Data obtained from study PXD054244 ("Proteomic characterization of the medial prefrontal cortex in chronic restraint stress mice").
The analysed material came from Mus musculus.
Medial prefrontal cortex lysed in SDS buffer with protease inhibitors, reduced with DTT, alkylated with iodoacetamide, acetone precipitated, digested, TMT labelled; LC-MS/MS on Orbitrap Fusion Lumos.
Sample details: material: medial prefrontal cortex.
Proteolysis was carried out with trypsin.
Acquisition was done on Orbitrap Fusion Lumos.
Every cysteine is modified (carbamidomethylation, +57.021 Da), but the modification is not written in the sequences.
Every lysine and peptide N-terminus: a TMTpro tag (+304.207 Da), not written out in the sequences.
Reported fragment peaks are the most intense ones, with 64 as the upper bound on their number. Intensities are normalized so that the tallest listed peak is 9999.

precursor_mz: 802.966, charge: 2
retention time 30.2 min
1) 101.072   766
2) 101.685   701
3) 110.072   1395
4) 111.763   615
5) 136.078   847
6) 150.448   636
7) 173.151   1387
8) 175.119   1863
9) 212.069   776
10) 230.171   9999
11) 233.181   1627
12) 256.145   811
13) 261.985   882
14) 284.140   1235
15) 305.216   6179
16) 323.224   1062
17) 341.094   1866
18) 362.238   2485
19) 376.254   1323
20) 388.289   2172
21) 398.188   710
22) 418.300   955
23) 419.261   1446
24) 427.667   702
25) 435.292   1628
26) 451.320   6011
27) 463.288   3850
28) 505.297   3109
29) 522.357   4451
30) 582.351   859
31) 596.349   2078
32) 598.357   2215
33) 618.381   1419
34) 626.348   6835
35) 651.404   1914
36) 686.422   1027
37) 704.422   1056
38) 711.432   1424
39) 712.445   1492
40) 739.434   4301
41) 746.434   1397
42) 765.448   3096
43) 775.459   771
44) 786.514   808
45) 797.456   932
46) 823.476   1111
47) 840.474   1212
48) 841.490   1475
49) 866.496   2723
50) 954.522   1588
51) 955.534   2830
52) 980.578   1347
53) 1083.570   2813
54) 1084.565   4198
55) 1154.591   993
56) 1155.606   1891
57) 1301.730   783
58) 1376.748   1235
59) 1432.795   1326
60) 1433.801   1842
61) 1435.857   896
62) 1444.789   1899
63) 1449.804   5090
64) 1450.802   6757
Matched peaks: 451.320: y1 +K | 522.357: y2 +A | 651.404: y3 +E | 765.448: y4 +N | 866.496: y5 +T | 362.238: b1 +G | 463.288: b2 +T | 626.348: b3 +Y | 739.434: b4 +L | 840.474: b5 +T | 954.522: b6 +N | 1083.570: b7 +E | 1154.591: b8 +A | 435.292: a2 | 598.357: a3 | 136.078: Y immonium | 305.216: whole tag
Candidates: {"GTYLTNEAK": "99%"}
Monoisotopic mass: 1603.9067 Da; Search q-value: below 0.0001; From protein: Cell adhesion molecule 2 (Cadm2, Q8BLQ9)